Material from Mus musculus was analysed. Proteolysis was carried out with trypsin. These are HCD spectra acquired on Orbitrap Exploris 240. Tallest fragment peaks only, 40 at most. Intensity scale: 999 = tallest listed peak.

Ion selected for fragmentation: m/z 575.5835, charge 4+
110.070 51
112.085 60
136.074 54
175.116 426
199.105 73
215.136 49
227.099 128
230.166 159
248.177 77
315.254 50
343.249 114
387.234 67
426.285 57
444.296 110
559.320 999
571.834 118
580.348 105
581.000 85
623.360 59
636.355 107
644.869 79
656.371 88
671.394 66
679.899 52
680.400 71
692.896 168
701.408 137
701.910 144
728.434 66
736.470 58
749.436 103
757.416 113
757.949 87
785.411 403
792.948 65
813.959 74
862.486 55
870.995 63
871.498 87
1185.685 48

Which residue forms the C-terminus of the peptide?
Arginine, R.

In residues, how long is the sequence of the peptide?
Its length is 17 residues.

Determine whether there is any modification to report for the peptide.
Yes, report a TMT 6/10/11-plex tag on the N-terminus.

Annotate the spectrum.
112.085 = imm(R-NH3), 136.074 = imm(Y), 175.116 = y1, 199.105 = PE-CO internal, 227.099 = PE internal, 230.166 = intact tag, 315.254 = a1, 343.249 = b1, 387.234 = y9^3, 426.285 = b2-H2O, 444.296 = b2, 559.320 = b3, 571.834 = y9-NH3^2, 580.348 = y9^2, 581.000 = y14^3, 636.355 = y10-NH3^2, 644.869 = y10^2, 656.371 = b4, 692.896 = y11-NH3^2, 701.408 = y11^2, 701.910 = y11^2 iso1, 736.470 = y6-NH3, 749.436 = y12-NH3^2, 757.416 = a5, 757.949 = y12^2, 785.411 = b5, 813.959 = y13-NH3^2, 862.486 = y14-NH3^2, 870.995 = y14^2, 871.498 = y14^2 iso1

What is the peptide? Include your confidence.
1. [+229.1629]-ITDPEILESRYPVILRR - secure, 99%

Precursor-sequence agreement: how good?
The calculated m/z equals 575.5888; accordingly, the error equals -9.3 ppm.

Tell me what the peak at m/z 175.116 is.
m/z 175.116 is assigned as y1, that is, the last residue (R), charge 1+.